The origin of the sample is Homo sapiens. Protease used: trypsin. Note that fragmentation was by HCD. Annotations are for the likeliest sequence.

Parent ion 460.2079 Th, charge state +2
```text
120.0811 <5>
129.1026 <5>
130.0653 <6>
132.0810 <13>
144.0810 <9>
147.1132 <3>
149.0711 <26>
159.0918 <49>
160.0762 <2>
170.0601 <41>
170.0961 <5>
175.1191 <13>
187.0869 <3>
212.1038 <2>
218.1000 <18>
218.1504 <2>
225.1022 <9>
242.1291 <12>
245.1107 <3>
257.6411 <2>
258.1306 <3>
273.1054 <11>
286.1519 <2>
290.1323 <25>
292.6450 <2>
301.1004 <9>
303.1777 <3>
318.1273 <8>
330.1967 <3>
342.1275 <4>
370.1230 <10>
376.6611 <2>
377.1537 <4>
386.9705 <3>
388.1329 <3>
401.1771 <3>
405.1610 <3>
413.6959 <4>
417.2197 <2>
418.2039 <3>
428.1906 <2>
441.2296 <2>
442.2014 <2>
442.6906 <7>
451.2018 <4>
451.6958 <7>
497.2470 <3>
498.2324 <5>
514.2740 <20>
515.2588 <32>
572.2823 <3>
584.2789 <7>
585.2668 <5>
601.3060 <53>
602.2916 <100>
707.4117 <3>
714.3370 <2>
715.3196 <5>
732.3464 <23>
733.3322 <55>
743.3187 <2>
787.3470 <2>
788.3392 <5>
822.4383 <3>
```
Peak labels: 175.1191 -> y1 +R; 303.1777 -> y2 +Q; 418.2039 -> y3 +N[+0.9840]; 515.2588 -> y4 +P; 258.1306 -> y4^2; 602.2916 -> y5 +S; 733.3322 -> y6 +M; 318.1273 -> b2 +WM; 405.1610 -> b3 +S; 286.1519 -> y2-NH3; 401.1771 -> y3-NH3; 497.2470 -> y4-H2O; 498.2324 -> y4-NH3; 584.2789 -> y5-H2O; 585.2668 -> y5-NH3; 292.6450 -> y5-H2O^2; 715.3196 -> y6-H2O; 290.1323 -> a2; 451.2018 -> p-H2O^2; 451.6958 -> p-NH3^2; 159.0918 -> imm. W
Top hit: WMSPN[+0.9840]QR
Confidence: strong
Not ruled out: WMSPNQ[+0.9840]R, very weak
PTMs: deamidation on N5
Molecular formula: C39H58N12O12S
Explained intensity: 49%
Bonds covered: 6 of 6
Neutral mass: 918.401 Da
Residues the ladder does not order: none